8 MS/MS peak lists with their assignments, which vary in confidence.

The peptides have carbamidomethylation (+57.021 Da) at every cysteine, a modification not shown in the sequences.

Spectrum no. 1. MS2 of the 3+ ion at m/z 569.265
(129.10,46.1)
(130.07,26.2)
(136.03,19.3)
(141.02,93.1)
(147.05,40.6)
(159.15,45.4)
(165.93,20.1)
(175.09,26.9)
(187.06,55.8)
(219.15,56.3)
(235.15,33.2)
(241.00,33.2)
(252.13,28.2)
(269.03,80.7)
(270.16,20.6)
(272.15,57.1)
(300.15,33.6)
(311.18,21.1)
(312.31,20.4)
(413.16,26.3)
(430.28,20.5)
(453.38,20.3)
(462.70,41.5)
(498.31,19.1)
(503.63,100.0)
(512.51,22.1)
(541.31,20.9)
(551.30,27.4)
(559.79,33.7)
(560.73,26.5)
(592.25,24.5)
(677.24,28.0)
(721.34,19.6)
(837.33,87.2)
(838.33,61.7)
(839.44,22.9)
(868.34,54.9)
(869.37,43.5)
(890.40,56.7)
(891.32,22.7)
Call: EGLASDAGGATVCSAPSR
ID confidence: 0.90
Lower-ranked matches: none in contention
Modifications: only the fixed ones | Share of listed intensity explained: 26% | Stretches of unproven order: E1-G2, A4-G8, G9-V12, C13-S14, A15-S17
Annotation:
mz,ion
175.09,y1
430.28,y4
677.24,y6
503.63,y10 2+
187.06,b2
300.15,b3
413.16,y4-NH3
159.15,a2
272.15,a3

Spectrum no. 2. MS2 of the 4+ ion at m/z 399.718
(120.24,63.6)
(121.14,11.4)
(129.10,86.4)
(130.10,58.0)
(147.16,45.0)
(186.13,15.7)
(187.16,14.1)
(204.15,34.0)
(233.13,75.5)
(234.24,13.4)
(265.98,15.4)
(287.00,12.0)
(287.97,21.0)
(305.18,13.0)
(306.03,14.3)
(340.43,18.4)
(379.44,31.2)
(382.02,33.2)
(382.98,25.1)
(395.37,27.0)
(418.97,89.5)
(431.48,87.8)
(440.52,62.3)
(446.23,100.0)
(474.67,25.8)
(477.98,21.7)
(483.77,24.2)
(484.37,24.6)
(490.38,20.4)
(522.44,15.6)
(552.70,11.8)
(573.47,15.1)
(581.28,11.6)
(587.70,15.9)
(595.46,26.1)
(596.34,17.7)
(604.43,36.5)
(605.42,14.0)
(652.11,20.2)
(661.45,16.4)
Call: QQEVHSAGNIKKEK
ID confidence: 0.45
Lower-ranked matches: VRFSDNALPYKTGK (0.10)
More than one sequence is compatible with the scan.
Annotation (best match):
mz,ion
147.16,y1
418.97,b8 2+
129.10,y1-H2O or b2 2+
395.37,parent-H2O 4+

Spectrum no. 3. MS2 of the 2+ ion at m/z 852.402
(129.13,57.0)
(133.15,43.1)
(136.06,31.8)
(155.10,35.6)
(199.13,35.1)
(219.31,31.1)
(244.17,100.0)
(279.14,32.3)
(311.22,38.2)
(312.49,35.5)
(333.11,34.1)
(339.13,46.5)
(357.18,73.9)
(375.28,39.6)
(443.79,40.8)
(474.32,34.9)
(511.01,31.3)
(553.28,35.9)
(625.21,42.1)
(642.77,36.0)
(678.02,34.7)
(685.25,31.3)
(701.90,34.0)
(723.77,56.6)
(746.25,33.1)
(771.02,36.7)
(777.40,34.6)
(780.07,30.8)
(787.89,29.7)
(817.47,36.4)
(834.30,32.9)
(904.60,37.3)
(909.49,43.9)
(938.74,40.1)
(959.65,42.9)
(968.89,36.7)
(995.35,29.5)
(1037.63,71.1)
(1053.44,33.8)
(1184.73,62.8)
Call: CPVKTCAGQQDNGIR
ID confidence: 0.90
Lower-ranked matches: none in contention
Modifications: only the fixed ones | Share of listed intensity explained: 18% | Stretches of unproven order: C1-P2, K4-C6, G8-R15
Annotation:
mz,ion
723.77,y13 2+
357.18,b3
746.25,b6
817.47,b7
339.13,b3-H2O
133.15,a1

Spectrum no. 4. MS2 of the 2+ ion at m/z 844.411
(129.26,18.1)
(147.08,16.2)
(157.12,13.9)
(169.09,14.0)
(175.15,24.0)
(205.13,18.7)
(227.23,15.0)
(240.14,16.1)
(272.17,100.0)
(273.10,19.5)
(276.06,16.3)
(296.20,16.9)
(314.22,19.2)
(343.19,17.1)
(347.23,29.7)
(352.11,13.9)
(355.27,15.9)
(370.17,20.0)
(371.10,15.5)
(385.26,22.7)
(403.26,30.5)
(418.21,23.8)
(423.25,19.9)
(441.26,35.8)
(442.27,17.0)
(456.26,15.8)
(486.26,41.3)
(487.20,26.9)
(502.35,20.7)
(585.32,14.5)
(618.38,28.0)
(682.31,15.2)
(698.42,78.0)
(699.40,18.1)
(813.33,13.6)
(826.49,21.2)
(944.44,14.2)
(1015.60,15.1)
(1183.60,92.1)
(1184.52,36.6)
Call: GM[Oxidation]GTAAPAAMDPVVGQAK
ID confidence: 0.99
Lower-ranked matches: none in contention
Modifications: oxidation on M2 | Share of listed intensity explained: 37% | Stretches of unproven order: G1-M2, G3-A6, P7-A8, P12-V13, G15-A17
Annotation:
mz,ion
147.08,y1
403.26,y4
502.35,y5
698.42,y7
813.33,y8
944.44,y9
1015.60,y10
1183.60,y12
205.13,b2
385.26,y4-H2O
699.40,y7 13C
1184.52,y12 13C

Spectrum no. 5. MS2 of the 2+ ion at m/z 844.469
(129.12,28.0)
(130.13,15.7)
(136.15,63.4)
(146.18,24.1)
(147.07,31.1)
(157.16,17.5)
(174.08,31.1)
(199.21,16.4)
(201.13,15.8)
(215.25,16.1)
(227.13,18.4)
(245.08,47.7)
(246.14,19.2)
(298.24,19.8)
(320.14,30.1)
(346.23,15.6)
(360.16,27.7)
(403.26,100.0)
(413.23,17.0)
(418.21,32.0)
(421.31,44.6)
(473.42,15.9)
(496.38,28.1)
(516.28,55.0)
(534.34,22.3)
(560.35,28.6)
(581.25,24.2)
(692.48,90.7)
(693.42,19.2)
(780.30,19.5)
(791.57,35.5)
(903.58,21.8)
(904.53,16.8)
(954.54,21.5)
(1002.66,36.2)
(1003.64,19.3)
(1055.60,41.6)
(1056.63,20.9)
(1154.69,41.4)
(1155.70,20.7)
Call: EALKRWLGTCVNLK
ID confidence: 0.90
Lower-ranked matches: none in contention
Modifications: only the fixed ones | Share of listed intensity explained: 21% | Stretches of unproven order: L3-L7, V11-L13
Annotation:
mz,ion
147.07,y1
473.42,y4
791.57,y7
780.30,y13 2+
201.13,b2
954.54,b8
1055.60,b9
129.12,y1-H2O
581.25,b5-NH3
1056.63,b9 13C

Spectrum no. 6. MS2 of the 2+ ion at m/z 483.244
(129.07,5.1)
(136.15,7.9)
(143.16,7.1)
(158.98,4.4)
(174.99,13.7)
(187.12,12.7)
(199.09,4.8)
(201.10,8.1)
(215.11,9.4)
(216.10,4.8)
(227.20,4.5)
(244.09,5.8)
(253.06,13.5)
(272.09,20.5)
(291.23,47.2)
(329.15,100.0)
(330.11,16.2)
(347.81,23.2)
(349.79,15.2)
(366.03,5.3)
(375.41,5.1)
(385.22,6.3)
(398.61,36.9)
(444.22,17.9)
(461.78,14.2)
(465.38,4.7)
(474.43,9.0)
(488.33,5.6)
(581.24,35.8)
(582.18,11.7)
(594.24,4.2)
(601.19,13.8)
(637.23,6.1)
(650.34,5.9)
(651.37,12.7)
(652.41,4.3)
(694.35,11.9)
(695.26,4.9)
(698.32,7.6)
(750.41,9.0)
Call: EGEHQLPR
ID confidence: 0.98
Lower-ranked matches: none in contention
Modifications: none | Share of listed intensity explained: 37% | Stretches of unproven order: E1-G2, H4-Q5
Annotation:
mz,ion
174.99,y1
272.09,y2
385.22,y3
650.34,y5
187.12,b2
581.24,b5
291.23,b5 2+
694.35,b6
347.81,b6 2+
158.98,a2
474.43,parent-H2O 2+
582.18,b5 13C
695.26,b6 13C

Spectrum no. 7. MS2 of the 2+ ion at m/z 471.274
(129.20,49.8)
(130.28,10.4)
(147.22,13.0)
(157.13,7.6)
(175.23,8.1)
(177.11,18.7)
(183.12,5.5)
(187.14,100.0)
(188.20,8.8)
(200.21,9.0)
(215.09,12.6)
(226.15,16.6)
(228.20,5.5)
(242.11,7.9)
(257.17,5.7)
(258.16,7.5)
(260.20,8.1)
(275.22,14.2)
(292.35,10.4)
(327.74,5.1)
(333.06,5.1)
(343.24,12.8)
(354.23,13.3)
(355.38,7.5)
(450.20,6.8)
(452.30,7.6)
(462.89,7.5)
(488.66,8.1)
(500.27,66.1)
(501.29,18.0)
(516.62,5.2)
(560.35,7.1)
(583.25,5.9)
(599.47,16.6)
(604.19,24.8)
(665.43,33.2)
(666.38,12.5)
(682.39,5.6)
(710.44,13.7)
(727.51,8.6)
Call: TIQVPQQK
ID confidence: 0.75
Lower-ranked matches: none in contention
Annotation:
mz,ion
147.22,y1
275.22,y2
500.27,y4
599.47,y5
727.51,y6
215.09,b2
343.24,b3
129.20,y1-H2O
257.17,y2-H2O
258.16,y2-NH3
710.44,y6-NH3
187.14,a2
501.29,y4 13C

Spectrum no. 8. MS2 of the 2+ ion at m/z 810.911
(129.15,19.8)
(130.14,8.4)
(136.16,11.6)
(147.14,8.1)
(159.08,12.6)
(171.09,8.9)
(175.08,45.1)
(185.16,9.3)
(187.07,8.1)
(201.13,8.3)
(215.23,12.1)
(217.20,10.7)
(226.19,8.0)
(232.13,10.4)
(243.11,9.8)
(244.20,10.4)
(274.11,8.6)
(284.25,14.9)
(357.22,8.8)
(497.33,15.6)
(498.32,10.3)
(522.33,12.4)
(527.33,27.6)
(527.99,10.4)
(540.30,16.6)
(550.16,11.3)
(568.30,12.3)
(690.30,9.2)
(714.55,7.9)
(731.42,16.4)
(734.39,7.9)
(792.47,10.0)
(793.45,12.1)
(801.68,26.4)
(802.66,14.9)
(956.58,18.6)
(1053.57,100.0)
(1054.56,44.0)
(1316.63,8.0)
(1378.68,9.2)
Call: ELSTHPPQPLSMQR
ID confidence: 0.90
Lower-ranked matches: none in contention
Modifications: none | Share of listed intensity explained: 52% | Stretches of unproven order: E1-L2, S3-H5, P7-Q8, P9-Q13
Annotation:
mz,ion
175.08,y1
731.42,y6
956.58,y8
1053.57,y9
527.33,y9 2+
1378.68,y12
243.11,b2
568.30,b5
714.55,y6-NH3
215.23,a2
540.30,a5
734.39,a7
1054.56,y9 13C

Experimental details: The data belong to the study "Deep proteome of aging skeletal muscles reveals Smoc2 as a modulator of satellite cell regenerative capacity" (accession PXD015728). The sample analysed here came from Homo sapiens. Peptides were produced with trypsin as the protease. The mass spectrometer used for acquisition was Orbitrap Fusion Lumos. Fragment masses are of low resolution, good to about 0.5 m/z.